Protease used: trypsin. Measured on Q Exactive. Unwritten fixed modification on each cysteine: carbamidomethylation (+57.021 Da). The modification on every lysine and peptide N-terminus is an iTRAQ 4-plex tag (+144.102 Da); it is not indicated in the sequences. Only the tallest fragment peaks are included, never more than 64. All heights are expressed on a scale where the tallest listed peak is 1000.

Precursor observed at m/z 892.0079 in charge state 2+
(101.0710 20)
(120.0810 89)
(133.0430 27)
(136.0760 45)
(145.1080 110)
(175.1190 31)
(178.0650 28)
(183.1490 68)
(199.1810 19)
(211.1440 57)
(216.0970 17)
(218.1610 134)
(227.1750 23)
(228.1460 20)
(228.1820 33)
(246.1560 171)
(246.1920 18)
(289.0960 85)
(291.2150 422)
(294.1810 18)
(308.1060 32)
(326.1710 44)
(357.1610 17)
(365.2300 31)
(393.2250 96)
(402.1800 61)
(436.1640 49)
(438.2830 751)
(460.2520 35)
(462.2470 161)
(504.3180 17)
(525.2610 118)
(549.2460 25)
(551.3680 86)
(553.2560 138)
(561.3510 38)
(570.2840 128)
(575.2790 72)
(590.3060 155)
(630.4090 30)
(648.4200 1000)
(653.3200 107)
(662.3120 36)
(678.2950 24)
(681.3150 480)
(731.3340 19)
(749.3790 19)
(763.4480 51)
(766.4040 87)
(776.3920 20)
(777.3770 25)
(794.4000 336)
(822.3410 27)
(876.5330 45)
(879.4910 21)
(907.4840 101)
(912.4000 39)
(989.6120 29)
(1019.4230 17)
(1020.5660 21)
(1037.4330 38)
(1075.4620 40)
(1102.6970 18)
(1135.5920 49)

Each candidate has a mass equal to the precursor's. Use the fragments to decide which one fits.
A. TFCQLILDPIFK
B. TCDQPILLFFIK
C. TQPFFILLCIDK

A, sequence TFCQLILDPIFK. Matched b and y ions: 16 for A, 3 for B and 2 for C.

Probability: 0.99
Peak assignments: imm. Q at 101.0710, imm. F at 120.0810, imm. C(cam) at 133.0430, whole tag at 145.1080, internal PI-CO at 183.1490, internal LI-CO at 199.1810, internal PI at 211.1440, a1 at 218.1610, internal LI at 227.1750, b1 at 246.1560, internal CQ at 289.0960, y1 at 291.2150, internal FC at 308.1060, internal LDP at 326.1710, a2 at 365.2300, b2 at 393.2250, internal CQL at 402.1800, internal FCQ at 436.1640, y2 at 438.2830, a3 at 525.2610, internal FCQL at 549.2460, y3 at 551.3680, b3 at 553.2560, y4-H2O at 630.4090, y4 at 648.4200, a4 at 653.3200, b4 at 681.3150, y5 at 763.4480, a5 at 766.4040, b5-H2O at 776.3920, b5-NH3 at 777.3770, b5 at 794.4000, y6 at 876.5330, a6 at 879.4910, b6 at 907.4840, y7 at 989.6120, b7 at 1020.5660, y8 at 1102.6970, b8 at 1135.5920